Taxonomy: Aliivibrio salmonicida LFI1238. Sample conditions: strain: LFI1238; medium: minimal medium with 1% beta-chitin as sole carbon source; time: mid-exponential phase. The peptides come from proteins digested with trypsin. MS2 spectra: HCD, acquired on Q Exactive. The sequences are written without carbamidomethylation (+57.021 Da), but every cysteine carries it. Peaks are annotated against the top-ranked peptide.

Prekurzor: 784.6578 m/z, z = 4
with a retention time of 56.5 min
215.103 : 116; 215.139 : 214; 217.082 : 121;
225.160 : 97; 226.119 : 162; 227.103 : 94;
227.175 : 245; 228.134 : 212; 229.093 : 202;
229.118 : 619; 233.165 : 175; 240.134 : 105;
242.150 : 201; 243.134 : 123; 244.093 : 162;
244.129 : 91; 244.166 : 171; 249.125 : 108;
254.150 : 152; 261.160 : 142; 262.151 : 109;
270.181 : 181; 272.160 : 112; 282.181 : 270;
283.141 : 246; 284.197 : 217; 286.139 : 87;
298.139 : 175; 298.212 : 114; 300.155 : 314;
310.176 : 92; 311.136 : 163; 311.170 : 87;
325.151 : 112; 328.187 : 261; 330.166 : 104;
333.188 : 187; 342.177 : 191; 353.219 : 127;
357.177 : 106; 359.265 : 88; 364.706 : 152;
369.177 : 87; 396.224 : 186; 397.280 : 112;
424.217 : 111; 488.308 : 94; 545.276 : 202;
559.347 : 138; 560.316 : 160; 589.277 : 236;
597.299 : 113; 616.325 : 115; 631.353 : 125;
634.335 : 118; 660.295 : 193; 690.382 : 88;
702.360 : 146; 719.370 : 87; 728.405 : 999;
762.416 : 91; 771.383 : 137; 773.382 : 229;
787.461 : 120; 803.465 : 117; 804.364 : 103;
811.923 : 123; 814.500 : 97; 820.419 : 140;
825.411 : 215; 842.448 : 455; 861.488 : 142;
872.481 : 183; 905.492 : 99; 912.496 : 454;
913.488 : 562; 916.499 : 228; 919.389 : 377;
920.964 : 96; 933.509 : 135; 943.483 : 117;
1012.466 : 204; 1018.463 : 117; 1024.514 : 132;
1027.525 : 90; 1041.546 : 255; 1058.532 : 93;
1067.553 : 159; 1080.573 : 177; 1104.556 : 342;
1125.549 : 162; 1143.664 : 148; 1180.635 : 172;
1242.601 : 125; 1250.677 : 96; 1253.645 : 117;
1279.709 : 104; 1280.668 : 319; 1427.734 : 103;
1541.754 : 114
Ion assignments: y2 +SR at 262.151, y3 +A at 333.188, y5 +NI at 560.316, y6 +A at 631.353, y7 +P at 728.405, y7²⁺ at 364.706, y8 +N at 842.448, y9 +A at 913.488, y10 +Q at 1041.546, y10-NH3 at 1024.514, b4-NH3 at 311.136, b5-NH3 at 424.217, int GGL at 228.134, int NGG at 229.093, int SAI-H2O at 254.150, int SAI at 272.160, int LPA at 282.181, int ANP at 283.141, int PAE at 298.139, int AII at 298.212, int IAD at 300.155, int NGGL at 342.177, int DLQ at 357.177, int PANI at 396.224
Candidates, best first:
  VNGGLPAEWEEKTSAIIADLQANPANIASR (very likely, 90%)
Mods: none
Chemical formula: C136H219N39O46
Error: +0.8 ppm
Matched intensity: 32%
Bond coverage: 8 of 29
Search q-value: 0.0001
Protein: Transketolase (tktA, B6EMW0)
Protein's organism: Aliivibrio salmonicida
Measured neutral mass: 3134.602 Da
Order taken from the database: V1-L20, N26-I27, S29-R30